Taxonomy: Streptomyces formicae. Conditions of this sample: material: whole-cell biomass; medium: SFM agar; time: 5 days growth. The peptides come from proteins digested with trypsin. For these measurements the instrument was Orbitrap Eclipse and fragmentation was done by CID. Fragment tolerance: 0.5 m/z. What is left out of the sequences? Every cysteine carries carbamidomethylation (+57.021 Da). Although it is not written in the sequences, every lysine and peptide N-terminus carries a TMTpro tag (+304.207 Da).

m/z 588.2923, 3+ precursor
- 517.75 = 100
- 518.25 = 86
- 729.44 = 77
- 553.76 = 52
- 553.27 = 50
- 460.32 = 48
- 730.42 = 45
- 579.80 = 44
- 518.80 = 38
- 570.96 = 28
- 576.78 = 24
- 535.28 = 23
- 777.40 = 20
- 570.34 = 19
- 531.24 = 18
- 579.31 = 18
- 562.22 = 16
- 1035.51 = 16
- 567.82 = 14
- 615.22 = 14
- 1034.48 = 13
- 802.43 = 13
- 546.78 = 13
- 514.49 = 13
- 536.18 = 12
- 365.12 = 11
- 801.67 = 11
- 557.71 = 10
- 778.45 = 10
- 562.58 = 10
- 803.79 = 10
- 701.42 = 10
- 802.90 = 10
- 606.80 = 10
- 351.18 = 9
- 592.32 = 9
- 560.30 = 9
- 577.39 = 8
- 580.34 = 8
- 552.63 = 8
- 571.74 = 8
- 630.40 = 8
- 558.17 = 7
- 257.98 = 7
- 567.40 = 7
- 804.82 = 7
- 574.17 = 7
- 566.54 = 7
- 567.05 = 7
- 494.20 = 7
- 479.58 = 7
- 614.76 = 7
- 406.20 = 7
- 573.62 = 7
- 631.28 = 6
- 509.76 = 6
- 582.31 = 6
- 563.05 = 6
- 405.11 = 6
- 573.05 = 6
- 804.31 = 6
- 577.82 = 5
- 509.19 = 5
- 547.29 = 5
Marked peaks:
| m/z | ion |
|---|---|
| 365.12 | b4++ |
| 406.20 | b1 |
| 460.32 | y4 |
| 517.75 | y9++ |
| 531.24 | y5 |
| 535.28 | b2 |
| 567.40 | b7++ |
| 582.31 | prec-H2O+++ |
| 592.32 | b3 |
| 615.22 | y11++ |
| 630.40 | y6 |
| 701.42 | a4 |
| 729.44 | b4 |
| 730.42 | b4 13C |
| 777.40 | y7 |
| 778.45 | y7 13C |
| 1034.48 | y9 |
Leading candidate: TEGHPCFVANNGR
Certainty: 0.99
Other possibilities: none
Modified residues: only the fixed ones
Explained intensity: 38%
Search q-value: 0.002
Precursor neutral mass: 1761.855 Da
Peptide ends: one end was not made by the enzyme